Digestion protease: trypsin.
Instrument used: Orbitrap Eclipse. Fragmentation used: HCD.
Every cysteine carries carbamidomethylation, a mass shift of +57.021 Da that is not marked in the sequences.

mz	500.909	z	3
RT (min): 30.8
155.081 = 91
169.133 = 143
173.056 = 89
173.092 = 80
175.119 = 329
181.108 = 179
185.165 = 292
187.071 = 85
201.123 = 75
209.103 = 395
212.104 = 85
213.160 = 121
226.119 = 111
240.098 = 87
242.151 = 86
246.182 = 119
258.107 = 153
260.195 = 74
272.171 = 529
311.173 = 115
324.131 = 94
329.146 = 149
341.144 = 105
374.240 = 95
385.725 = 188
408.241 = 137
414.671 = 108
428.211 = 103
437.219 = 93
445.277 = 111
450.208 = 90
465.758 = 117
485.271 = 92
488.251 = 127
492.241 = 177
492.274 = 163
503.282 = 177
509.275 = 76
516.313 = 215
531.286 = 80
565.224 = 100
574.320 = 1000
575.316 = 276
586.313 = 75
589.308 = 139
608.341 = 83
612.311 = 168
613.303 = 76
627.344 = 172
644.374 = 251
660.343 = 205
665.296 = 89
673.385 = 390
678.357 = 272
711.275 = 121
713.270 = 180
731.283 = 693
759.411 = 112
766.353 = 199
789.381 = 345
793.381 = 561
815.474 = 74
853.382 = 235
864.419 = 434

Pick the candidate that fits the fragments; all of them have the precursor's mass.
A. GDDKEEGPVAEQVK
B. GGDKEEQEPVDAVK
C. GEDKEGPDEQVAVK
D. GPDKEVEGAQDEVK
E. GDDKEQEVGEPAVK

A - GDDKEEGPVAEQVK. The number of matched b and y ions is 9 for A, 1 for B, 4 for C, 2 for D and 2 for E.

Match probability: 99%
Marked peaks: 173.06 [b2], 246.18 [y2], 329.15 [internal AEQ], 374.24 [y3], 385.73 [y7 2+], 414.67 [b8 2+], 428.21 [internal VAEQ], 485.27 [y4-H2O], 503.28 [y4], 574.32 [y5], 673.39 [y6], 713.27 [b7-H2O], 731.28 [b7]